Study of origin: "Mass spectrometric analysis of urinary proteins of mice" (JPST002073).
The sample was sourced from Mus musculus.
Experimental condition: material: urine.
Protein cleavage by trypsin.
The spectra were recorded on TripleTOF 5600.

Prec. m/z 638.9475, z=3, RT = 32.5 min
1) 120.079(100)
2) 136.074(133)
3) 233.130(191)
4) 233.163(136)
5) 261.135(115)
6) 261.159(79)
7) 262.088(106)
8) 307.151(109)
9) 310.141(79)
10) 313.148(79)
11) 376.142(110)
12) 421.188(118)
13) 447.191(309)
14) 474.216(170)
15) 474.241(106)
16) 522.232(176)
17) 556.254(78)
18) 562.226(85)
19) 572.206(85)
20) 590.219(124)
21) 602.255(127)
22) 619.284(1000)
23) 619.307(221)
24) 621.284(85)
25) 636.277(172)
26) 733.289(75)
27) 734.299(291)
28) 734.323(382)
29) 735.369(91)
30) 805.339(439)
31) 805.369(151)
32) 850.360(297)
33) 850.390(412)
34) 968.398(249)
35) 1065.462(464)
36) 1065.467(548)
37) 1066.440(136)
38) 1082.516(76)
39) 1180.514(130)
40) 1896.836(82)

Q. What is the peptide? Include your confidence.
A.
1. FLC(+57.02)TGGVDPYADPNTC(+57.02)K, probability 0.99

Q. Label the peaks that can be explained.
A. 619.284 y5, 1065.467 y9, 805.339 y7, 850.390 b8, 734.323 y6, 968.398 y8, 522.232 b4, 636.277 b6, 233.163 a2, 136.074 imm. Y, 1180.514 y10, 602.255 y5-NH3, 421.188 b3, 120.079 imm. F, 261.159 b2, 310.141 y5(2+), 313.148 int(PNT)

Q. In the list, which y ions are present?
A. y5, y6, y7, y8, y9 and y10.

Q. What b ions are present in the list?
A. b2, b3, b4, b6 and b8.

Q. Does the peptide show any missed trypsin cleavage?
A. Count: 0.